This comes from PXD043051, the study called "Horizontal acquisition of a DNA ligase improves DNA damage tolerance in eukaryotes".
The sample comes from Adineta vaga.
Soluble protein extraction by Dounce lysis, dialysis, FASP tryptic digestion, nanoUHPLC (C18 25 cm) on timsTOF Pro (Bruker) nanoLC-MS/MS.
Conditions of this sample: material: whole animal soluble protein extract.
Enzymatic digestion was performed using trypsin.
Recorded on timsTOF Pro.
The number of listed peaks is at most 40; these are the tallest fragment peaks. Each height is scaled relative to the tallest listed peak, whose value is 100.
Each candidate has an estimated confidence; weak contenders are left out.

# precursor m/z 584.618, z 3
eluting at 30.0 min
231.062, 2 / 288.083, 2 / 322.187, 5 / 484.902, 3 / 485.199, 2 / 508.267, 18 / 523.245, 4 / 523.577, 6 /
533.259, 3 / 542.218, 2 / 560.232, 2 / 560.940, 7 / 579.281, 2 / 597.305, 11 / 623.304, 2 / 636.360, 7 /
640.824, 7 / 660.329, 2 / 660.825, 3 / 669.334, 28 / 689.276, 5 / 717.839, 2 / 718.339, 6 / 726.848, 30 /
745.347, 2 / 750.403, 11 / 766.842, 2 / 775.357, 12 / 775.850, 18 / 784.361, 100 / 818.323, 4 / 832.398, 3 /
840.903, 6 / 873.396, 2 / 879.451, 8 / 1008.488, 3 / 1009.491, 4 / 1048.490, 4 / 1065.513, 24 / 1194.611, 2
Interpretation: AIDDGSKGEENKWFR (confidence 0.75) / something unlisted (confidence 0.25)
Precursor neutral mass: 1750.832 Da
Ion assignments: 231.06 int DD, 288.08 int DDG, 322.19 y2, 484.90 y12^3, 508.27 y3, 523.25 y13^3, 523.58 y13^3 iso1, 533.26 y8^2, 560.94 y14^3, 597.31 y9^2, 636.36 y4, 640.82 y10^2, 660.33 y11-18^2, 660.83 y11-17^2, 669.33 y11^2, 717.84 y12-18^2, 718.34 y12-17^2, 726.85 y12^2, 750.40 y5, 775.36 y13-18^2, 775.85 y13-17^2, 784.36 y13^2, 832.40 y14-17^2, 840.90 y14^2, 873.40 b9, 879.45 y6, 1008.49 y7, 1009.49 y7 iso1, 1048.49 y8-17, 1065.51 y8